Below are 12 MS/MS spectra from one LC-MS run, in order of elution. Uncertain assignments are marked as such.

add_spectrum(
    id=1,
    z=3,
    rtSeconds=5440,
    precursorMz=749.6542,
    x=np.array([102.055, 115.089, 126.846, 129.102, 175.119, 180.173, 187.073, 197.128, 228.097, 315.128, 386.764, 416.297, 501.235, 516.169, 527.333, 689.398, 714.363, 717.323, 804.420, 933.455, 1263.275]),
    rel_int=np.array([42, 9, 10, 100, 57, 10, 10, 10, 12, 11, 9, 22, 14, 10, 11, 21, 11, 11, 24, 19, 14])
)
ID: KDSNELSDS(+79.97)AGEEDSADLKR via the M+1 peak (30%); or KDSNELS(+79.97)DSAGEEDSADLKR via the M+1 peak (30%); or KDS(+79.97)NELSDSAGEEDSADLKR via the M+1 peak (25%)
The doubt is over which residue is modified.
Peak annotations, assuming the first:
- y1+, 175.119
- immonium E, 102.055
- y7+, 804.420
- y3+, 416.297
- y6+, 689.398
- y8+, 933.455

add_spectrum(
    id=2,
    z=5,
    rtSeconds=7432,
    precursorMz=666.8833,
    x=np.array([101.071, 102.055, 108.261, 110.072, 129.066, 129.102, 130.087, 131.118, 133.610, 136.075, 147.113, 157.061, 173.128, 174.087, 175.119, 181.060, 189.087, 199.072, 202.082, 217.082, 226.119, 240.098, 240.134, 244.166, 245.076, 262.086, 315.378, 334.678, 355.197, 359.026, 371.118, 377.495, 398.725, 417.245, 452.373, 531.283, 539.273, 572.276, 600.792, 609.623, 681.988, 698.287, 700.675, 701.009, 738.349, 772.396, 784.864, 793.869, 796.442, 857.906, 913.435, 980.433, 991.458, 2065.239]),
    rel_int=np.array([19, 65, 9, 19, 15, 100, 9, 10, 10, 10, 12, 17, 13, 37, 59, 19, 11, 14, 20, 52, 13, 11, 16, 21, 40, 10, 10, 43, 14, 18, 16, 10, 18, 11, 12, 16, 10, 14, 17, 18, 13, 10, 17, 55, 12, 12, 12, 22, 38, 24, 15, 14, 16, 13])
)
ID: NSS(+79.97)TDQGSDEEGSLQKEQESAMDKHNLER via the M+1 peak (25%); or NSSTDQGSDEEGS(+79.97)LQKEQESAMDKHNLER via the M+1 peak (25%); or NSSTDQGS(+79.97)DEEGSLQKEQESAMDKHNLER via the M+1 peak (20%); or NSST(+79.97)DQGSDEEGSLQKEQESAMDKHNLER via the M+1 peak (15%); or none of these (15%)
The doubt is over which residue is modified.
Peak annotations, assuming the first:
- immonium E, 102.055
- y1+, 175.119
- y18+++ isotope, 701.009
- y5++, 334.678
- y6+, 796.442
- a2+, 174.087
- y14++, 857.906
- y13++, 793.869
- b2+, 202.082
- immonium H, 110.072
- immonium Q, 101.071
- y6++, 398.725
- y10++, 600.792
- y18+++, 700.675
- y4+, 531.283
- y15-NH3++, 913.435
- y14+++, 572.276
- y13-H2O++, 784.864
- y3+, 417.245

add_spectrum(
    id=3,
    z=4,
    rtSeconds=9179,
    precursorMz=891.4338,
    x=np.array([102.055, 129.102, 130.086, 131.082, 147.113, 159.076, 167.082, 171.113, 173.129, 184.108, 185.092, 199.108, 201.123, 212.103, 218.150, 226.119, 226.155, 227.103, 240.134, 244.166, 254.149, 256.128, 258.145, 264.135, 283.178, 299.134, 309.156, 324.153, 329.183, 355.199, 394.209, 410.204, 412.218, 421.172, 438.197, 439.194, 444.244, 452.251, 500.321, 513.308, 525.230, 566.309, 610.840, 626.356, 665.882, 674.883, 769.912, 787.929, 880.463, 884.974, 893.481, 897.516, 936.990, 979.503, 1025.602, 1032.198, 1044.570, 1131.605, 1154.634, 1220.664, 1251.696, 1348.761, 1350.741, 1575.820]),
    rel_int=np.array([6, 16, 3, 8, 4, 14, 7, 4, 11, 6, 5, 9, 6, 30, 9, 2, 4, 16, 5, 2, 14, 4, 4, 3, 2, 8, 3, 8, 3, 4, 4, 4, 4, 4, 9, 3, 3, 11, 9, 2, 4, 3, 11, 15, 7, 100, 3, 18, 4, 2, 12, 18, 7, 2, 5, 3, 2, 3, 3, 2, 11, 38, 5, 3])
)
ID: ASLGTGTAS(+79.97)PRTS(+79.97)LEVSPNPEPPEKPVRTPEAK via the M+2 peak (25%); or ASLGTGT(+79.97)AS(+79.97)PRTSLEVSPNPEPPEKPVRTPEAK via the M+2 peak (10%); or ASLGTGTAS(+79.97)PRTSLEVS(+79.97)PNPEPPEKPVRTPEAK via the M+2 peak (10%); or ASLGTGTAS(+79.97)PRT(+79.97)SLEVSPNPEPPEKPVRTPEAK via the M+2 peak (10%); or none of these (45%)
The doubt is over which residue is modified.
Peak annotations, assuming the first:
- y12++, 674.883
- y12+, 1348.761
- int PN, 212.103
- y14++, 787.929
- y8+, 897.516
- int PE, 227.103
- y1-H2O+, 129.102
- y11++, 626.356
- b3-H2O+, 254.149
- b2+, 159.076
- y16++, 893.481
- y11+, 1251.696
- int PPEK, 452.251
- y2+, 218.150
- int TP, 199.108
- int PNPE, 438.197
- int SPN, 299.134
- int PEP, 324.153
- a2+, 131.082
- int SP-H2O, 167.082
- y12-H2O++, 665.882
- y17++, 936.990
- int PN-CO, 184.108
- immonium E, 102.055
- y2-NH3+, 201.123
- y9+, 1025.602
- int EK-H2O, 240.134
- int SP, 185.092
- int KP, 226.155
- int EK, 258.145
- y1+, 147.113
- int PEK, 355.199
- b5-H2O+, 412.218
- int LG, 171.113
- y1-NH3+, 130.086
- b4+, 329.183
- y4+, 444.244
- int PNP, 309.156
- a3+, 244.166
- y16-NH3++, 884.974
- y9++, 513.308

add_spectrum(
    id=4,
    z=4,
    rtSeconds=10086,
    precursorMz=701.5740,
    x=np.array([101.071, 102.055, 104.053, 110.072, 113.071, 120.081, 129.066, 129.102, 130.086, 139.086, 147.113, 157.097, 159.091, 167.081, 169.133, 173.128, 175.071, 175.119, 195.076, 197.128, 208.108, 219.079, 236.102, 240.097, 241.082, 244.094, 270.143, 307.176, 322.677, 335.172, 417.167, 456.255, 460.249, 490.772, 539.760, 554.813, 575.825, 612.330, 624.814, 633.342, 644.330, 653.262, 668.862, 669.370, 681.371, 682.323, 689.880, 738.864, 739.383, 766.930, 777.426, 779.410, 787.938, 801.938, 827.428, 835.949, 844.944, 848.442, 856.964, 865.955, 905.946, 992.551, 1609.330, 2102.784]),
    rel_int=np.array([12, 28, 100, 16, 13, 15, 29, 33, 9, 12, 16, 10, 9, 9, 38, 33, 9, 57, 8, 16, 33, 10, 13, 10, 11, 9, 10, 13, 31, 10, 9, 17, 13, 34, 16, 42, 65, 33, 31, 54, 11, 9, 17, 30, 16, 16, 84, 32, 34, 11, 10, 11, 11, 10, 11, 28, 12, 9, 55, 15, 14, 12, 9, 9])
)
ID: AGMSSNQSISS(+79.97)PVLDAVPRT(+79.97)PSRER via the M+1 peak (30%); or AGMS(+79.97)SNQSISSPVLDAVPRT(+79.97)PSRER via the M+1 peak (15%); or AGMSSNQS(+79.97)ISSPVLDAVPRT(+79.97)PSRER via the M+1 peak (15%); or AGMSS(+79.97)NQSISSPVLDAVPRT(+79.97)PSRER via the M+1 peak (15%); or none of these (25%)
The doubt is over which residue is modified.
Peak annotations, assuming the first:
- immonium M, 104.053
- y12-H3PO4++, 689.880
- y10-H3PO4++, 575.825
- y1+, 175.119
- y11-H3PO4++, 633.342
- int PV-CO, 169.133
- y8-H3PO4++, 490.772
- y12++, 738.864
- y5++, 322.677
- y10++, 624.814
- b2+, 129.066
- immonium E, 102.055
- y8++, 539.760
- int PV, 197.128
- y11++, 682.323
- a2+, 101.071
- y14-H3PO4++, 787.938
- int MS, 219.079
- int SS, 175.071

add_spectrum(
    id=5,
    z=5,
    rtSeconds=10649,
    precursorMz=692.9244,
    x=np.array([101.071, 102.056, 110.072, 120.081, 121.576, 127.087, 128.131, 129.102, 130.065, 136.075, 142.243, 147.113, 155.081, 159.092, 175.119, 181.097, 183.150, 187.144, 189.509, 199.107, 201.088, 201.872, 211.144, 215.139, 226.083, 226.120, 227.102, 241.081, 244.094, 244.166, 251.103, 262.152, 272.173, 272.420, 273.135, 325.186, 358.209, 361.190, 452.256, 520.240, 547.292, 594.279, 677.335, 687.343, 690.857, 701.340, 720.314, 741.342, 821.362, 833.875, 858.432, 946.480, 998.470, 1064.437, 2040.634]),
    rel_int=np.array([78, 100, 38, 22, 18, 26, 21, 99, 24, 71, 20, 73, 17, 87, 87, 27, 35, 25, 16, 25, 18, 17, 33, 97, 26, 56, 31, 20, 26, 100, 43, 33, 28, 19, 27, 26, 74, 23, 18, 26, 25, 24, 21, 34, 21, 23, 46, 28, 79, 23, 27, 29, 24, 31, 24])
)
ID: APVSSTESVIQSNTPT(+79.97)PPPSQPLNETAEEESR via the M+1 peak (35%); or APVSSTESVIQSNTPTPPPS(+79.97)QPLNETAEEESR via the M+1 peak (20%); or none of these (45%)
The doubt is over which residue is modified.
Peak annotations, assuming the first:
- immonium E, 102.056
- y1+, 175.119
- y7+, 821.362
- immonium Q, 101.071
- y6+, 720.314
- y2+, 262.152
- y9+, 1064.437
- b8-H2O+, 741.342
- b9+, 858.432
- y4+, 520.240
- y15-NH3++, 833.875

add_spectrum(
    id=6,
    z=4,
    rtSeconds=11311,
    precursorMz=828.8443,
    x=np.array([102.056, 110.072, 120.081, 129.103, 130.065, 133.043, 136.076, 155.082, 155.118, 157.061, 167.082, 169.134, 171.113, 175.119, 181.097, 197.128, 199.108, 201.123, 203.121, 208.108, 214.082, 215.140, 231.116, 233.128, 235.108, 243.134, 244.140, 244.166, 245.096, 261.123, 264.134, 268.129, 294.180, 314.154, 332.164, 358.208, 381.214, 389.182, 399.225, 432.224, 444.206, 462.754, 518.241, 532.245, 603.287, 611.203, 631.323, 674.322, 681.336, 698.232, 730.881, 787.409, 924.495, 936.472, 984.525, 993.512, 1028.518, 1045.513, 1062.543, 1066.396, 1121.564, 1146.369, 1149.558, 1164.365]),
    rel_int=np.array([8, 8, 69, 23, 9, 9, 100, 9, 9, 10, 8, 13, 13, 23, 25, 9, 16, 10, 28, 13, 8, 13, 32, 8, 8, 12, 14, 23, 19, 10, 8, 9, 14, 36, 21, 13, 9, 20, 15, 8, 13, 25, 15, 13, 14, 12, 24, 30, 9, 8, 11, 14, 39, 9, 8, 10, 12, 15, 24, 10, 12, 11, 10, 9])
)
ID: RSS(+79.97)MSSC(+57.02)GSSGYFSSSPTLSSS(+79.97)PPVLC(+57.02)NPK via the M+1 peak (15%); or RSS(+79.97)MSSC(+57.02)GSSGYFSSS(+79.97)PTLSSSPPVLC(+57.02)NPK via the M+1 peak (15%); or RSS(+79.97)MSSC(+57.02)GSSGYFSSSPTLS(+79.97)SSPPVLC(+57.02)NPK via the M+1 peak (5%); or RSS(+79.97)MS(+79.97)SC(+57.02)GSSGYFSSSPTLSSSPPVLC(+57.02)NPK via the M+1 peak (5%); or none of these (60%)
The doubt is over which residue is modified.
Peak annotations, assuming the first:
- immonium Y, 136.076
- immonium F, 120.081
- y8+, 924.495
- y8++, 462.754
- y5+, 631.323
- y1-H2O+, 129.103
- y2+, 244.166
- y4+, 518.241
- int SPTL, 399.225
- b2+, 244.140
- int PPV, 294.180
- y3+, 358.208
- b4-H3PO4+, 444.206
- b5-H2O+, 611.203
- b11-H2O+, 1146.369
- y9-H3PO4+, 993.512
- b11-H3PO4+, 1066.396
- int PPVLC(+57.02)N, 681.336
- immonium C(cam), 133.043
- b6-H2O+, 698.232

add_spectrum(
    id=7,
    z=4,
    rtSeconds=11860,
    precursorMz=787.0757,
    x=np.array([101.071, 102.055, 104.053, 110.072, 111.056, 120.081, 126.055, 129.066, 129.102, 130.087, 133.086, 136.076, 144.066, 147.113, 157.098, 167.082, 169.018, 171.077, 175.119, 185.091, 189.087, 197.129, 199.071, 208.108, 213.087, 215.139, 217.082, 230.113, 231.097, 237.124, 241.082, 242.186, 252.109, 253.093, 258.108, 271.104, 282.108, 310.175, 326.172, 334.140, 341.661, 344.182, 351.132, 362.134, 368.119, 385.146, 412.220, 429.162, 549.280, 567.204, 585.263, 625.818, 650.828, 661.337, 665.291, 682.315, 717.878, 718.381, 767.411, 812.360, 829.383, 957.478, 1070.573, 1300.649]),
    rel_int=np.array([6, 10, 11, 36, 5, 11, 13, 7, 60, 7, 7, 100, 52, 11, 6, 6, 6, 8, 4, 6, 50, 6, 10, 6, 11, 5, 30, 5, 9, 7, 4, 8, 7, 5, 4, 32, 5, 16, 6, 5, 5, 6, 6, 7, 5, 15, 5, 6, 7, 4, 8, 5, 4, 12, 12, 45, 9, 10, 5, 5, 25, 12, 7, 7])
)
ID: DTYSDRSGSS(+79.97)S(+79.97)PDSEITELKFPSINHD via the M+1 peak (15%); or DTYSDRSGS(+79.97)SS(+79.97)PDSEITELKFPSINHD via the M+1 peak (15%); or DTYSDRS(+79.97)GSSS(+79.97)PDSEITELKFPSINHD via the M+1 peak (15%); or DTYSDRSGSSS(+79.97)PDS(+79.97)EITELKFPSINHD via the M+1 peak (10%); or none of these (45%)
The doubt is over which residue is modified.
Peak annotations, assuming the first:
- immonium Y, 136.076
- a2+, 189.087
- y6+, 682.315
- immonium H, 110.072
- y2+, 271.104
- b2+, 217.082
- y7+, 829.383
- y3+, 385.146
- y6-NH3+, 665.291
- y8+, 957.478
- int PD, 213.087
- immonium F, 120.081
- immonium E, 102.055
- b2-H2O+, 199.071
- int TE, 231.097
- int LK, 242.186
- y5+, 585.263
- y11+, 1300.649
- int PSINH, 549.280
- b3-H2O+, 362.134
- int NH, 252.109
- int IT-H2O, 197.129
- int EIT, 344.182
- int PS, 185.091
- int PS-H2O, 167.082
- int PS-CO, 157.098
- int EIT-H2O, 326.172
- int PDSE, 429.162
- y3-NH3+, 368.119
- y7-NH3+, 812.360
- y2-H2O+, 253.093
- y6++, 341.661
- int PSIN, 412.220
- int IT, 215.139
- y11++, 650.828

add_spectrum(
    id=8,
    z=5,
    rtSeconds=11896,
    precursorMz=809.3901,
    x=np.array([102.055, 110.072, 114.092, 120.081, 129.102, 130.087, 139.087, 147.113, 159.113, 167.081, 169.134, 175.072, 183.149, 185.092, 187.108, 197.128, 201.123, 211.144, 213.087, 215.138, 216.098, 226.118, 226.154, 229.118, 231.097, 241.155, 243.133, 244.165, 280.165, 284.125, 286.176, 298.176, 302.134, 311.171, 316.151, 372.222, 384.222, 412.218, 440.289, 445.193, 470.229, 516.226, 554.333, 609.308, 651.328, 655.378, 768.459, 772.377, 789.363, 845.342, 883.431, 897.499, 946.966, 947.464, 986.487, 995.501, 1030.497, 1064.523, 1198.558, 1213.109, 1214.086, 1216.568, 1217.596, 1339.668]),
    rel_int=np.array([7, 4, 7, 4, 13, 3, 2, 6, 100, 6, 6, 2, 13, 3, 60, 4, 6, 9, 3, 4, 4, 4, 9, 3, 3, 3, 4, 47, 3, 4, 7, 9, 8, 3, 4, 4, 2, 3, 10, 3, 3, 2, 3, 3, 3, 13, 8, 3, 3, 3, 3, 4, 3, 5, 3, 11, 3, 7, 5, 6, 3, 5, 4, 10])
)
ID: SVVSDLEADDVKGSVPLSSS(+79.97)PPATHFPDETEITNPVPK via the M+1 peak (45%); or SVVSDLEADDVKGS(+79.97)VPLSSSPPATHFPDETEITNPVPK via the M+1 peak (15%); or SVVSDLEADDVKGSVPLSS(+79.97)SPPATHFPDETEITNPVPK via the M+1 peak (10%); or SVVSDLEADDVKGSVPLS(+79.97)SSPPATHFPDETEITNPVPK via the M+1 peak (10%); or none of these (20%)
The doubt is over which residue is modified.
Peak annotations, assuming the first:
- a2+, 159.113
- b2+, 187.108
- y2+, 244.165
- y1-H2O+, 129.102
- int PL-CO, 183.149
- y6+, 655.378
- y18++, 995.501
- y4+, 440.289
- y12+, 1339.668
- int PLS, 298.176
- int PL, 211.144
- y2-H2O+, 226.154
- int VSD, 302.134
- y7+, 768.459
- b3+, 286.176
- immonium E, 102.055
- int VP-CO, 169.134
- int LS, 201.123
- y1+, 147.113
- y17++ isotope, 947.464
- int SDL, 316.151
- int VSD-H2O, 284.125
- immonium H, 110.072
- int VP, 197.128
- int VKGS, 372.222
- int LE, 243.133
- immonium F, 120.081
- int IT, 215.138
- int TN, 216.098
- y8+, 897.499
- int TNPV, 412.218
- y17++, 946.966
- y1-NH3+, 130.087
- int NPV, 311.171
- int SDLE, 445.193
- int PD, 213.087
- int PLS-H2O, 280.165
- y5+, 554.333
- b5-H2O+, 470.229
- y18-H2O++, 986.487
- int ET, 231.097
- int DL, 229.118
- int PPATHF, 651.328
- int PD-CO, 185.092
- int SS, 175.072

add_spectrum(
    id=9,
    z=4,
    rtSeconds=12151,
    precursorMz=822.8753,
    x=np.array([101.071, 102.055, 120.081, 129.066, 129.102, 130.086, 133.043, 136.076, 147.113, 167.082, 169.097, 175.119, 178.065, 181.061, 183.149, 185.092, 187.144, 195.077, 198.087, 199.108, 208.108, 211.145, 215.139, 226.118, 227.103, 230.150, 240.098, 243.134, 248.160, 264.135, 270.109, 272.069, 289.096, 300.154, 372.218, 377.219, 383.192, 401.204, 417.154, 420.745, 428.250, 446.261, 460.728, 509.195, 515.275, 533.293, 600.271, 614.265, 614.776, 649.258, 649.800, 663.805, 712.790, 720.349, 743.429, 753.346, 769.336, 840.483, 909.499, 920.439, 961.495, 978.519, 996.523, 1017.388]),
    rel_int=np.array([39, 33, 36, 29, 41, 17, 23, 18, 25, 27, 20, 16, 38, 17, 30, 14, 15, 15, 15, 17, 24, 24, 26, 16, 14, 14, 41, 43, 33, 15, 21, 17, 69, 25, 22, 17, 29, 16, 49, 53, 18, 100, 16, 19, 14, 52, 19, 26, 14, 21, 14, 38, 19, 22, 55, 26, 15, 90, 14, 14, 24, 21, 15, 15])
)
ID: C(+57.02)QQPRT(+79.97)PS(+79.97)PLVLEGTIEQSS(+79.97)PPLSPTTK (90%); or C(+57.02)QQPRT(+79.97)PS(+79.97)PLVLEGTIEQS(+79.97)SPPLSPTTK (10%)
The doubt is over which residue is modified.
Peak annotations, assuming the first:
- y4+, 446.261
- y8+, 840.483
- b2+, 289.096
- y7+, 743.429
- y8++, 420.745
- y5+, 533.293
- b3+, 417.154
- int LE, 243.134
- y1-H2O+, 129.102
- immonium Q, 101.071
- b11-H3PO4++, 663.805
- immonium E, 102.055
- y2+, 248.160
- int PL-CO, 183.149
- int SP-H2O, 167.082
- b6-H3PO4+, 753.346
- b10-H3PO4++, 614.265
- int TI, 215.139
- int LEG, 300.154
- y1+, 147.113
- int PL, 211.145
- a1+, 133.043
- y7++, 372.218
- b12-H3PO4++, 720.349
- b11++, 712.790
- y4-H2O+, 428.250
- int PT, 199.108
- y1-NH3+, 130.086
- b2-NH3+, 272.069
- int LEGT, 401.204
- int QP, 226.118
- b12++, 769.336
- b8-H3PO4+, 1017.388
- int TI-CO, 187.144
- b16-H3PO4++, 920.439
- y2-H2O+, 230.150
- y9-H3PO4+, 909.499
- int SP, 185.092

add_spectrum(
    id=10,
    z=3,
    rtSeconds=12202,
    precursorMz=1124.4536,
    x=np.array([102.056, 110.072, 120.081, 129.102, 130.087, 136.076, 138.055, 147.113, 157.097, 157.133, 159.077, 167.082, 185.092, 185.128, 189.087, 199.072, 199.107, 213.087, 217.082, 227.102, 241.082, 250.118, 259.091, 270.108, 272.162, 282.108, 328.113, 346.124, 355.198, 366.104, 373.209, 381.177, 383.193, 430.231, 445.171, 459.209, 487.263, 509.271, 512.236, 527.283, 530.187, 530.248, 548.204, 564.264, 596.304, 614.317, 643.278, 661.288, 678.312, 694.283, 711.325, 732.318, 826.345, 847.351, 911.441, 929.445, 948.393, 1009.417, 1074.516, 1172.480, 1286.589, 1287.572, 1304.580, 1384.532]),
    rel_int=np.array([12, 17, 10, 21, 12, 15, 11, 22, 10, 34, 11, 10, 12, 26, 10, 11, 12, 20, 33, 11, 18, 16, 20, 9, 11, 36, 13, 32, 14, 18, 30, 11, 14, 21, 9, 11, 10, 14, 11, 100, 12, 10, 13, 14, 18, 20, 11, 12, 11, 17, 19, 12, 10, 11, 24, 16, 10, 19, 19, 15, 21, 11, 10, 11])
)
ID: ALSEEMADTLEEGSASPTS(+79.97)PDYSLDS(+79.97)PGPEK via the M+1 peak (75%); or ALSEEMADTLEEGSASPT(+79.97)SPDYSLDS(+79.97)PGPEK via the M+1 peak (10%); or ALSEEMADTLEEGSAS(+79.97)PTSPDYSLDS(+79.97)PGPEK via the M+1 peak (10%)
The doubt is over which residue is modified.
Peak annotations, assuming the first:
- y5+, 527.283
- a2+, 157.133
- int SE, 217.082
- int SEE, 346.124
- y3+, 373.209
- b2+, 185.128
- y9-H3PO4+, 911.441
- y1+, 147.113
- y4+, 430.231
- y1-H2O+, 129.102
- y12-H3PO4+, 1286.589
- int PD, 213.087
- int EE, 259.091
- y9+, 1009.417
- y10-H3PO4+, 1074.516
- y7-H3PO4+, 711.325
- int EE-H2O, 241.082
- int PTS(+79.97), 366.104
- y6-H3PO4+, 596.304
- y6+, 694.283
- y10+, 1172.480
- immonium Y, 136.076
- y5-H2O+, 509.271
- b4-H2O+, 383.193
- y3-H2O+, 355.198
- int SEE-H2O, 328.113
- immonium E, 102.056
- int SP, 185.092
- b6+, 661.288
- int PT, 199.107
- b7+, 732.318
- y1-NH3+, 130.087
- b5-H2O+, 512.236
- int PGPE, 381.177
- b3+, 272.162
- int PE, 227.102
- int SA, 159.077
- int SE-H2O, 199.072
- b8+, 847.351
- b6-H2O+, 643.278
- int LSEE, 459.209
- int SP-CO, 157.097
- y15-H3PO4++, 826.345
- int SP-H2O, 167.082
- b5+, 530.248
- b9+, 948.393
- int SE-CO, 189.087

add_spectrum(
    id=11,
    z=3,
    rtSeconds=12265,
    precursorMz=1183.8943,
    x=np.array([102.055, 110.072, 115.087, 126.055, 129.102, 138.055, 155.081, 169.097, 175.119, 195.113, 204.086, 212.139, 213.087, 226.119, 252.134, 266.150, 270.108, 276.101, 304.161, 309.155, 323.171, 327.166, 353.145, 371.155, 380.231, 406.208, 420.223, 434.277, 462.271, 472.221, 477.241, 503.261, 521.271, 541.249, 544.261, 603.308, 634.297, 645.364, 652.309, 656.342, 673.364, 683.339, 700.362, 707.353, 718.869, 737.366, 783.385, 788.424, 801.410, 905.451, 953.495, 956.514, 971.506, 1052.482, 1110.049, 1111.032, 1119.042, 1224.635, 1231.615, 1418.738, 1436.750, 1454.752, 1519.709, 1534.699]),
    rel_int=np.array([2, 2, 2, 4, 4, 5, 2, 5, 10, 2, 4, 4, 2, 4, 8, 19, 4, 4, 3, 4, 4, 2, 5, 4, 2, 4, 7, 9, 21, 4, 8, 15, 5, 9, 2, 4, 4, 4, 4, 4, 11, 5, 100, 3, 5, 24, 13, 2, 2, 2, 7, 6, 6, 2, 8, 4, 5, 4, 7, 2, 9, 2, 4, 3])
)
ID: GAM(+15.99)PPAPVPAGTPAPPGPATMMPDGT(+79.97)LGLTPPTTER via the M+2 peak (85%); or none of these (15%)
Peak annotations:
- y6+, 700.362
- b8+, 737.366
- int PPAPV, 462.271
- int PPA, 266.150
- b8-CH4SO+, 673.364
- y1+, 175.119
- y14-H3PO4+, 1436.750
- b6+, 541.249
- int PPG, 252.134
- y22-H3PO4++, 1110.049
- b14+, 1231.615
- int PAPPG, 420.223
- y9-H2O+, 953.495
- y9+, 971.506
- int PPGPAT, 521.271
- y6-NH3+, 683.339
- int PA, 169.097
- y14-H3PO4++, 718.869
- b3+, 276.101
- y5+, 603.308
- b4-CH4SO+, 309.155
- b5-CH4SO+, 406.208
- int PAG, 226.119
- int APPG, 323.171
- int PDG, 270.108
- y14+, 1534.699
- y2+, 304.161
- b10+, 905.451
- b17-CH4SO+, 1418.738
- int PG, 155.081
- int PAGT, 327.166
- immonium E, 102.055
- y7+, 801.410
- int PP, 195.113
- int PD, 213.087

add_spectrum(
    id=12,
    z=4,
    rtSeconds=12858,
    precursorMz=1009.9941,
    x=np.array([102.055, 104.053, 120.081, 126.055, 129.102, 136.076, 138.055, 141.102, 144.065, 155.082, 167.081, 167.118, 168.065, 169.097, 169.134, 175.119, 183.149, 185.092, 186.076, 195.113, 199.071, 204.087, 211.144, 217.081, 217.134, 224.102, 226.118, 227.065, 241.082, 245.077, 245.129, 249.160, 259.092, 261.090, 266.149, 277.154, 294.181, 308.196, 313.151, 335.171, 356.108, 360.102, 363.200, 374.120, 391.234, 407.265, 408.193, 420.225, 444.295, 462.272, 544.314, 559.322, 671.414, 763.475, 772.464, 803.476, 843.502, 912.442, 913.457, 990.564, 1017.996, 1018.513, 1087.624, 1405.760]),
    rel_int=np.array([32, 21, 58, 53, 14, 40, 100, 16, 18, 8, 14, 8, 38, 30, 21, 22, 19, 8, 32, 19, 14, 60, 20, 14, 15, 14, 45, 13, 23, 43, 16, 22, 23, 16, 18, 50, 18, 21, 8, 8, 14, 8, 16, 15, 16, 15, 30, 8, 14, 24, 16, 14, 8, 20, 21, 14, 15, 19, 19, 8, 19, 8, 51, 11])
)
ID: YLMLPAPMLGSAET(+79.97)PPPVPAPGS(+79.97)PVSGSSPFATQVGVIR via the M+1 peak (25%); or YLMLPAPMLGSAET(+79.97)PPPVPAPGSPVSGSS(+79.97)PFATQVGVIR via the M+1 peak (15%); or YLMLPAPMLGS(+79.97)AETPPPVPAPGS(+79.97)PVSGSSPFATQVGVIR via the M+1 peak (15%); or YLMLPAPMLGS(+79.97)AET(+79.97)PPPVPAPGSPVSGSSPFATQVGVIR via the M+1 peak (10%); or none of these (35%)
The doubt is over which residue is modified.
Peak annotations, assuming the first:
- immonium F, 120.081
- y10+, 1087.624
- b2+, 277.154
- int APG, 226.118
- immonium Y, 136.076
- immonium E, 102.055
- b3+, 408.193
- int PPVPA, 462.272
- a2+, 249.160
- y1+, 175.119
- y7+, 772.464
- immonium M, 104.053
- y18++, 913.457
- int PAP, 266.149
- int PPV, 294.181
- int PPPV, 391.234
- y10++, 544.314
- y8+, 843.502
- int PPPVPA, 559.322
- y4+, 444.295
- y14+, 1405.760
- y9+, 990.564
- y6+, 671.414

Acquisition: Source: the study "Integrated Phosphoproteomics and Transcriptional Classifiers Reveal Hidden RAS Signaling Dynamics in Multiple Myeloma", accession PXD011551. The specimen is from Homo sapiens. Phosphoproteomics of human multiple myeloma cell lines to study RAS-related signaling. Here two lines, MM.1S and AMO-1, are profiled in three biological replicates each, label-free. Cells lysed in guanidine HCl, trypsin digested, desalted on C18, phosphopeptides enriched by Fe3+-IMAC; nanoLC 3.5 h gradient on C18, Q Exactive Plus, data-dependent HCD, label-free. Experimental condition: health: multiple myeloma; strain: MM.1S; extract: phosphopeptide enrichment (Fe3+-IMAC). The digest was prepared with trypsin. Acquisition: HCD on Q Exactive Plus.